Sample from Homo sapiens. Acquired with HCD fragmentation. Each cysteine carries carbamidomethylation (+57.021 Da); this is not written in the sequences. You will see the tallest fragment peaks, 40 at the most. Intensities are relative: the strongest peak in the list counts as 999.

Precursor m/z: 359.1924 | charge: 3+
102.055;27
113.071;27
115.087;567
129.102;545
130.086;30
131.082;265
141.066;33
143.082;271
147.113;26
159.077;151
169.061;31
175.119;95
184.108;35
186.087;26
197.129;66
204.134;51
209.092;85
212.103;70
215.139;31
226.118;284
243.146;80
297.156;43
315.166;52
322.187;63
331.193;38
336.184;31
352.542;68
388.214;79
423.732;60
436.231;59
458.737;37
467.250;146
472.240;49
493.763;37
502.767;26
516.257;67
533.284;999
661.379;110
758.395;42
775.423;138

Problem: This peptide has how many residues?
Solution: A total of 10 residues.

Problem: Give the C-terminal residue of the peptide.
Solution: R, that is, arginine.

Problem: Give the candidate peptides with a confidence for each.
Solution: AASANKPNFR
Posterior probability: 99%

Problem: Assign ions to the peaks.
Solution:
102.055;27 ?
113.071;27 ?
115.087;567 a2
129.102;545 ?
130.086;30 ?
131.082;265 int(AS-CO)
141.066;33 int(AS-H2O)
143.082;271 b2
147.113;26 ?
159.077;151 int(AS)
169.061;31 ?
175.119;95 y1
184.108;35 ?
186.087;26 int(AN)
197.129;66 ?
204.134;51 ?
209.092;85 ?
212.103;70 b3-H2O
215.139;31 ?
226.118;284 ?
243.146;80 int(NK)
297.156;43 ?
315.166;52 ?
322.187;63 y2
331.193;38 y5++
336.184;31 ?
352.542;68 ?
388.214;79 y6++
423.732;60 y7++
436.231;59 y3
458.737;37 y8-NH3++
467.250;146 y8++
472.240;49 ?
493.763;37 y9-H2O++
502.767;26 y9++
516.257;67 y4-NH3
533.284;999 y4
661.379;110 y5
758.395;42 y6-NH3
775.423;138 y6